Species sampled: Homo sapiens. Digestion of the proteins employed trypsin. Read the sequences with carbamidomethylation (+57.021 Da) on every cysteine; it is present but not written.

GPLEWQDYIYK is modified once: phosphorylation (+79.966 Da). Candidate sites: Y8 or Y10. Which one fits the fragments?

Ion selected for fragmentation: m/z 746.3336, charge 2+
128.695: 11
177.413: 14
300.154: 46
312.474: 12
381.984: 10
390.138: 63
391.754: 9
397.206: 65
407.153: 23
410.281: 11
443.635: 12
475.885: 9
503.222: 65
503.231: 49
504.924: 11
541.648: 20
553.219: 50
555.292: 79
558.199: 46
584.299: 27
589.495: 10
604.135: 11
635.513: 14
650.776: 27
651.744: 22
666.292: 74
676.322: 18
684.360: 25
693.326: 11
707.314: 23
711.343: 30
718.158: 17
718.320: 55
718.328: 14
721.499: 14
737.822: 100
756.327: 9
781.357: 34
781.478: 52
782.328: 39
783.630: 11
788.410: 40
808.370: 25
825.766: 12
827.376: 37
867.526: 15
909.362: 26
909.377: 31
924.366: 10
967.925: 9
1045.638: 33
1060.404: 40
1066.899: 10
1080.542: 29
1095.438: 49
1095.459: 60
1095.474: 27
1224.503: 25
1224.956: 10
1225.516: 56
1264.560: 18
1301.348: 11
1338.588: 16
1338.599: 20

With the modification at Y10, the peptide reads GPLEWQDYIY[Phospho]K. The ions y2 at 390.138 and y3 at 503.231 fit Y10 and not Y8.

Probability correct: 0.99
Ions assigned:
- y2 +Y[Phospho]K, 390.138
- y3 +I, 503.231
- y4 +Y, 666.292
- y6 +QD, 909.377
- y7 +W, 1095.459
- y8 +E, 1224.503
- b4, 397.206
- b6 +WQ, 711.343
- b6-H2O, 693.326
- b7-H2O, 808.370
- precursor-NH3^2+, 737.822